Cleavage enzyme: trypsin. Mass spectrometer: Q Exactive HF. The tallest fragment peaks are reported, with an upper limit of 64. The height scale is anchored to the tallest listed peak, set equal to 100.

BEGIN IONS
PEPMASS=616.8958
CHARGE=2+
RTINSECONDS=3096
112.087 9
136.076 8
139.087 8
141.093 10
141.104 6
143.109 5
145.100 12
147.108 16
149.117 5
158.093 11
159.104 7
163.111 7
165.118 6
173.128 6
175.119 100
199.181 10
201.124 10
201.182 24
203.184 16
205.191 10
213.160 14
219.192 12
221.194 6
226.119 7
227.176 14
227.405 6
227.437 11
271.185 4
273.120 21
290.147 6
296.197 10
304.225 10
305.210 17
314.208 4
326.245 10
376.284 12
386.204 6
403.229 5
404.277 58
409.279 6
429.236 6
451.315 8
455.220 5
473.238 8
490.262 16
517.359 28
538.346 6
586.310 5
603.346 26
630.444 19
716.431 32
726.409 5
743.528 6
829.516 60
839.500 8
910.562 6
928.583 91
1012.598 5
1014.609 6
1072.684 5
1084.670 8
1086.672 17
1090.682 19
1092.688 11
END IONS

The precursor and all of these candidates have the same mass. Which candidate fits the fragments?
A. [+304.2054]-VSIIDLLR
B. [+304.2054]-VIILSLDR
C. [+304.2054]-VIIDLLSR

[+304.2054]-VIILSLDR (B). The b and y ion matches total 3 for A, 11 for B and 7 for C.

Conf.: near certain, 99%
Fragment matches: imm. R-17 (112.087), y(1)-17 (158.093), internal LS-28 (173.128), y(1) (175.119), internal II-28 (199.181), internal LS (201.124), internal II (227.176), y(2)-17 (273.120), y(2) (290.147), internal ILS-18 (296.197), cleaved tag (305.210), internal ILS (314.208), a(1) (376.284), y(3)-17 (386.204), y(3) (403.229), b(1) (404.277), internal LSLD (429.236), y(4)-17 (473.238), y(4) (490.262), b(2) (517.359), y(5)-17 (586.310), y(5) (603.346), b(3) (630.444), y(6) (716.431), b(4) (743.528), y(7) (829.516)